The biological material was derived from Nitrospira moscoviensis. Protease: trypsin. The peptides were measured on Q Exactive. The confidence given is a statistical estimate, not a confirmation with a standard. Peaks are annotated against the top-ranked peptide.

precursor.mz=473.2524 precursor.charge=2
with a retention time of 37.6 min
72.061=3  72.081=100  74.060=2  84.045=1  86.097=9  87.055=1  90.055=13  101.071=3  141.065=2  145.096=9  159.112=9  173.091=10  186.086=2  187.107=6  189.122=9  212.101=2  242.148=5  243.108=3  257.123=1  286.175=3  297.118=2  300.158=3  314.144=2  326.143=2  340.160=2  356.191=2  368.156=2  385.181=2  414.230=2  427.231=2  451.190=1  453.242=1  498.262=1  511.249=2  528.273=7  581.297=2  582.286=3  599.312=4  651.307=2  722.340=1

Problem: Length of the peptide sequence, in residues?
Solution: Residues: 10.

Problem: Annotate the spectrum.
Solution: 72.081 is imm. V | 90.055 is y1 | 173.091 is b2 | 159.112 is int. SV-CO | 145.096 is a2 | 86.097 is imm. L/I | 189.122 is y2 | 528.273 is b5 | 187.107 is int. SV | 242.148 is int. LQ | 599.312 is b6 | 101.071 is imm. Q | 243.108 is int. QN | 286.175 is b3 | 582.286 is b6-NH3 | 511.249 is b5-NH3 | 74.060 is a1 | 314.144 is int. QNA | 186.086 is int. NA | 414.230 is b4 | 356.191 is int. LQN | 385.181 is int. QNAA | 581.297 is b6-H2O | 87.055 is imm. N | 257.123 is int. NAA | 84.045 is imm. Q-NH3

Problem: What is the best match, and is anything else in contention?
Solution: {"TALQNAASVA": "99%"}